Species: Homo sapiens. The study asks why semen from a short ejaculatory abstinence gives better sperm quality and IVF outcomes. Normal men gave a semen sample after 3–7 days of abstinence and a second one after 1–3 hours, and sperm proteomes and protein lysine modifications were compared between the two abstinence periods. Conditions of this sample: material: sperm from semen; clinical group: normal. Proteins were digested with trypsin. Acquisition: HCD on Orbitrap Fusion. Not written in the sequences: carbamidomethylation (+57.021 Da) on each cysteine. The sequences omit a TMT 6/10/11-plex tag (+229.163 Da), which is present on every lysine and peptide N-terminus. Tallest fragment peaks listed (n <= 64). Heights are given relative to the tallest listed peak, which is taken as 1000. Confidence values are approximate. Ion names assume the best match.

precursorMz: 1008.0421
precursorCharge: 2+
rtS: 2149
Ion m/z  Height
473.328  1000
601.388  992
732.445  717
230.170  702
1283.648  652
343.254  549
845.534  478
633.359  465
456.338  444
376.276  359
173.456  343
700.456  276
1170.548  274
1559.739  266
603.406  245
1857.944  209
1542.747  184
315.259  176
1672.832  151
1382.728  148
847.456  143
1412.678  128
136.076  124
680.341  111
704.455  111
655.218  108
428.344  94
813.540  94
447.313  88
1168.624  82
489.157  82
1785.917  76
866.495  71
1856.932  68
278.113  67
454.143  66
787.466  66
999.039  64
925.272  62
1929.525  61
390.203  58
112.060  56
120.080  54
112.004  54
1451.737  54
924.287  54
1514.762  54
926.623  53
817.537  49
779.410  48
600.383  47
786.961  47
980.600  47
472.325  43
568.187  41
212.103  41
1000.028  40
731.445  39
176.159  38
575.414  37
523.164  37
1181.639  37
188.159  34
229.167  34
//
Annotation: 120.080 is immonium F, 136.076 is immonium Y, 230.170 is tag ion, 315.259 is a1+, 343.254 is b1+, 376.276 is y1+, 390.203 is internal IFE, 428.344 is a2+, 456.338 is b2+, 473.328 is y2+, 575.414 is a3+, 603.406 is b3+, 633.359 is y3+, 704.455 is a4+, 732.445 is b4+, 817.537 is a5+, 845.534 is b5+, 847.456 is y5+, 999.039 is prec-H2O++, 1168.624 is b7+, 1170.548 is y7+, 1283.648 is b8+, 1382.728 is b9+, 1412.678 is y9+, 1514.762 is a10+, 1542.747 is b10+, 1559.739 is y10+, 1672.832 is y11+
Interpretation: LIFELYCDVCPK
How sure: 0.99
Modifications: only the fixed ones; Chemical formula: C87[13C]8H149N17[15N]2O24S2; Precursor error: +1.1 ppm; Explained intensity: 68%; Backbone bonds with an ion: 10 of 11; From protein: Probable inactive peptidyl-prolyl cis-trans isomerase-like 6 (PPIL6, Q8IXY8); Position in protein: 158-169; Protein's organism: Homo sapiens